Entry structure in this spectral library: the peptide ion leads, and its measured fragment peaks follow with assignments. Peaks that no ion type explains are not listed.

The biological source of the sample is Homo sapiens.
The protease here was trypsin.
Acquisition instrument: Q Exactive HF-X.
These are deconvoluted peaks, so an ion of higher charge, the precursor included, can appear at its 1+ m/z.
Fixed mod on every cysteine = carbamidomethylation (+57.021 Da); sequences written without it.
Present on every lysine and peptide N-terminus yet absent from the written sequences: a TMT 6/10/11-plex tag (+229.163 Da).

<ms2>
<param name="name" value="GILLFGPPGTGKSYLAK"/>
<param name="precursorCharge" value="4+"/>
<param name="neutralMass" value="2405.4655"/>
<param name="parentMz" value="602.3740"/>
<peak_list>
  <Peak x="120.081" RelativeIntensity="632" ann="imm. F"/>
  <Peak x="136.076" RelativeIntensity="53" ann="imm. Y"/>
  <Peak x="155.082" RelativeIntensity="100" ann="internal-GP"/>
  <Peak x="177.103" RelativeIntensity="16" ann="internal-FG-CO"/>
  <Peak x="205.098" RelativeIntensity="23" ann="internal-FG"/>
  <Peak x="230.171" RelativeIntensity="403" ann="intact tag"/>
  <Peak x="252.136" RelativeIntensity="25" ann="internal-GPP"/>
  <Peak x="287.193" RelativeIntensity="84" ann="b1"/>
  <Peak x="372.282" RelativeIntensity="122" ann="a2"/>
  <Peak x="376.277" RelativeIntensity="215" ann="y1"/>
  <Peak x="400.277" RelativeIntensity="315" ann="b2"/>
  <Peak x="447.314" RelativeIntensity="177" ann="y2"/>
  <Peak x="485.366" RelativeIntensity="65" ann="a3"/>
  <Peak x="513.361" RelativeIntensity="650" ann="b3"/>
  <Peak x="560.399" RelativeIntensity="113" ann="y3"/>
  <Peak x="598.451" RelativeIntensity="76" ann="a4"/>
  <Peak x="626.446" RelativeIntensity="678" ann="b4"/>
  <Peak x="670.410" RelativeIntensity="55" ann="internal-PGTGK"/>
  <Peak x="723.462" RelativeIntensity="33" ann="y4"/>
  <Peak x="745.520" RelativeIntensity="43" ann="a5"/>
  <Peak x="773.515" RelativeIntensity="156" ann="b5"/>
  <Peak x="810.496" RelativeIntensity="53" ann="y5"/>
  <Peak x="830.537" RelativeIntensity="322" ann="b6"/>
  <Peak x="1224.776" RelativeIntensity="109" ann="y7"/>
  <Peak x="1325.828" RelativeIntensity="89" ann="y8"/>
  <Peak x="1364.835" RelativeIntensity="18" ann="y9-H2O"/>
  <Peak x="1382.846" RelativeIntensity="247" ann="y9"/>
  <Peak x="1461.889" RelativeIntensity="120" ann="y10-H2O"/>
  <Peak x="1479.899" RelativeIntensity="1000" ann="y10"/>
  <Peak x="1558.942" RelativeIntensity="33" ann="y11-H2O"/>
  <Peak x="1576.952" RelativeIntensity="281" ann="y11"/>
  <Peak x="1633.974" RelativeIntensity="71" ann="y12"/>
</peak_list>
</ms2>
Estimated probability: 99%

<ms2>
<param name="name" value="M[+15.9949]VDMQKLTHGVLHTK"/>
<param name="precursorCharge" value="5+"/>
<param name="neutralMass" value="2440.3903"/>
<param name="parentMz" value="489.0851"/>
<peak_list>
  <Peak x="101.071" RelativeIntensity="17" ann="imm. Q"/>
  <Peak x="104.053" RelativeIntensity="23" ann="imm. M"/>
  <Peak x="110.071" RelativeIntensity="237" ann="imm. H"/>
  <Peak x="230.171" RelativeIntensity="1000" ann="intact tag"/>
  <Peak x="294.157" RelativeIntensity="19" ann="internal-HGV"/>
  <Peak x="298.690" RelativeIntensity="49" ann="y3-H2O++"/>
  <Peak x="358.266" RelativeIntensity="21" ann="y1-H2O"/>
  <Peak x="376.276" RelativeIntensity="928" ann="y1"/>
  <Peak x="377.206" RelativeIntensity="19" ann="b1"/>
  <Peak x="407.240" RelativeIntensity="19" ann="internal-HGVL"/>
  <Peak x="412.275" RelativeIntensity="16" ann="b2-CH4SO"/>
  <Peak x="477.325" RelativeIntensity="128" ann="y2"/>
  <Peak x="501.806" RelativeIntensity="19" ann="y7-H2O++"/>
  <Peak x="510.811" RelativeIntensity="23" ann="y7++"/>
  <Peak x="527.303" RelativeIntensity="101" ann="b3-CH4SO"/>
  <Peak x="539.297" RelativeIntensity="17" ann="b10+++"/>
  <Peak x="591.303" RelativeIntensity="60" ann="b3"/>
  <Peak x="614.381" RelativeIntensity="65" ann="y3"/>
  <Peak x="702.395" RelativeIntensity="19" ann="b8-H2O++"/>
  <Peak x="865.546" RelativeIntensity="33" ann="y6-H2O"/>
  <Peak x="1143.660" RelativeIntensity="55" ann="b6-CH4SO"/>
  <Peak x="1207.660" RelativeIntensity="53" ann="b6"/>
  <Peak x="1551.873" RelativeIntensity="54" ann="b10-CH4SO"/>
</peak_list>
</ms2>
Estimated probability: 99%

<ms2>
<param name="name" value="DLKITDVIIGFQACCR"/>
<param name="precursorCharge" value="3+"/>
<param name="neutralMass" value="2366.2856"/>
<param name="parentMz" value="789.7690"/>
<peak_list>
  <Peak x="101.071" RelativeIntensity="34" ann="imm. Q"/>
  <Peak x="120.081" RelativeIntensity="114" ann="imm. F"/>
  <Peak x="133.043" RelativeIntensity="33" ann="imm. C(cam)"/>
  <Peak x="158.093" RelativeIntensity="25" ann="y1-NH3"/>
  <Peak x="175.120" RelativeIntensity="106" ann="y1"/>
  <Peak x="230.171" RelativeIntensity="356" ann="intact tag"/>
  <Peak x="318.124" RelativeIntensity="45" ann="y2-NH3"/>
  <Peak x="333.157" RelativeIntensity="22" ann="internal-GFQ"/>
  <Peak x="335.150" RelativeIntensity="26" ann="y2"/>
  <Peak x="345.198" RelativeIntensity="104" ann="b1"/>
  <Peak x="430.288" RelativeIntensity="25" ann="a2"/>
  <Peak x="458.282" RelativeIntensity="34" ann="b2"/>
  <Peak x="478.155" RelativeIntensity="41" ann="y3-NH3"/>
  <Peak x="566.219" RelativeIntensity="35" ann="y4"/>
  <Peak x="694.278" RelativeIntensity="32" ann="y5"/>
  <Peak x="787.546" RelativeIntensity="41" ann="a3"/>
  <Peak x="815.542" RelativeIntensity="110" ann="b3"/>
  <Peak x="841.346" RelativeIntensity="35" ann="y6"/>
  <Peak x="898.369" RelativeIntensity="209" ann="y7"/>
  <Peak x="900.631" RelativeIntensity="61" ann="a4"/>
  <Peak x="928.625" RelativeIntensity="40" ann="b4"/>
  <Peak x="1001.680" RelativeIntensity="19" ann="a5"/>
  <Peak x="1011.453" RelativeIntensity="140" ann="y8"/>
  <Peak x="1029.674" RelativeIntensity="45" ann="b5"/>
  <Peak x="1124.536" RelativeIntensity="72" ann="y9"/>
  <Peak x="1126.692" RelativeIntensity="22" ann="b6-H2O"/>
  <Peak x="1144.702" RelativeIntensity="1000" ann="b6"/>
  <Peak x="1215.775" RelativeIntensity="38" ann="a7"/>
  <Peak x="1223.604" RelativeIntensity="122" ann="y10"/>
  <Peak x="1243.770" RelativeIntensity="350" ann="b7"/>
  <Peak x="1328.861" RelativeIntensity="35" ann="a8"/>
  <Peak x="1338.632" RelativeIntensity="30" ann="y11"/>
  <Peak x="1356.855" RelativeIntensity="187" ann="b8"/>
  <Peak x="1439.679" RelativeIntensity="53" ann="y12"/>
  <Peak x="1469.941" RelativeIntensity="40" ann="b9"/>
  <Peak x="1526.964" RelativeIntensity="71" ann="b10"/>
  <Peak x="1552.762" RelativeIntensity="29" ann="y13"/>
  <Peak x="2023.109" RelativeIntensity="40" ann="y15"/>
</peak_list>
</ms2>
Estimated probability: 99%